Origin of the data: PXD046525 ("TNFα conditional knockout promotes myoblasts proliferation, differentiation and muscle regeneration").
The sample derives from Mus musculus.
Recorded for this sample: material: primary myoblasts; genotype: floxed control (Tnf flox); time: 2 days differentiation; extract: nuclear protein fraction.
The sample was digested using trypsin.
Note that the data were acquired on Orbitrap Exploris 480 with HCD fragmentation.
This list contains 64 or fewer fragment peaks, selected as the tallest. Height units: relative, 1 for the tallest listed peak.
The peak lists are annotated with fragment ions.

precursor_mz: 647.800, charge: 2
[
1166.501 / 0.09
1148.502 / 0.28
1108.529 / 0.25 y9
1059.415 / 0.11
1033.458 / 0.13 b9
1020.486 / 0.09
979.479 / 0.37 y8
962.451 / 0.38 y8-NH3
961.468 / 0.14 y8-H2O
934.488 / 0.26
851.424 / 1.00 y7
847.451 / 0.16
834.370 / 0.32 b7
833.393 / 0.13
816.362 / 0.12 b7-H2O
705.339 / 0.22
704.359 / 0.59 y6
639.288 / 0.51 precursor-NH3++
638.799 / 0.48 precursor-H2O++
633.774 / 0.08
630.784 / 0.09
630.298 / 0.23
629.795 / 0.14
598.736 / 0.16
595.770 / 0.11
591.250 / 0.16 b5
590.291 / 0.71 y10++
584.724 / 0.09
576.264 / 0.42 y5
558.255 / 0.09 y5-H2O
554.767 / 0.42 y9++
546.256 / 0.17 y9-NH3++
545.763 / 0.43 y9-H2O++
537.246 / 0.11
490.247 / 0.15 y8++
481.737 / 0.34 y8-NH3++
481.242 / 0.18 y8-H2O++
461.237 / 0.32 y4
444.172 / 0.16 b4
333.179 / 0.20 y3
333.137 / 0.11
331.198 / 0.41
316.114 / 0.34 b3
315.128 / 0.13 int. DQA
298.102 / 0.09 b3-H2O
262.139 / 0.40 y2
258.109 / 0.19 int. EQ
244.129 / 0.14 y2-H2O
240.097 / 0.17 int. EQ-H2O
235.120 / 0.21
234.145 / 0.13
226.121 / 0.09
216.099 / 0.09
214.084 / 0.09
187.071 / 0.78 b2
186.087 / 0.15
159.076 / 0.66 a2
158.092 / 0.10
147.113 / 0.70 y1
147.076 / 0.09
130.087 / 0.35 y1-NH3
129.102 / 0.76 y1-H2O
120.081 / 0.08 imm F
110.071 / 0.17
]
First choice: N(deam)AEQFKDQADK [0.99]
Formula: C54H83N15O22
Matched intensity: 76%
From protein: Myosin-9 (Myh9, Q8VDD5)
Location: 1857-1867
Organism: Mus musculus